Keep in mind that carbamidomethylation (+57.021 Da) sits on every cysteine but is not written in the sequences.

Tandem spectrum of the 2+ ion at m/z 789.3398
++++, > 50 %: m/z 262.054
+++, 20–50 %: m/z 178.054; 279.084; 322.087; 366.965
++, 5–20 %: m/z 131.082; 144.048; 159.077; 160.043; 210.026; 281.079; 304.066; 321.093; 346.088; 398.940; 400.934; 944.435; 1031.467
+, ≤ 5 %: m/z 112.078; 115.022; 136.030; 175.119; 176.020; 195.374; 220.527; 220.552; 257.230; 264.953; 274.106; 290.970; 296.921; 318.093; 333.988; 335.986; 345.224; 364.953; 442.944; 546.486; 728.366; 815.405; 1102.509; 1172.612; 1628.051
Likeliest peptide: SASDDASESGYYAVR
Confidence: strong
Other possibilities: n/a
Modifications: none | Matched intensity: 10% | Bonds covered: 8 of 14
Matched peaks: [(175.119, "y1 +R"), (345.224, "y3 +AV"), (728.366, "y6 +GYY"), (815.405, "y7 +S"), (944.435, "y8 +E"), (1031.467, "y9 +S"), (1102.509, "y10 +A"), (159.077, "b2 +SA"), (131.082, "a2")]

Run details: Enzyme used for proteolysis: trypsin. The data come from Orbitrap Fusion. Charge deconvolution was applied to those fragments whose charge was readable.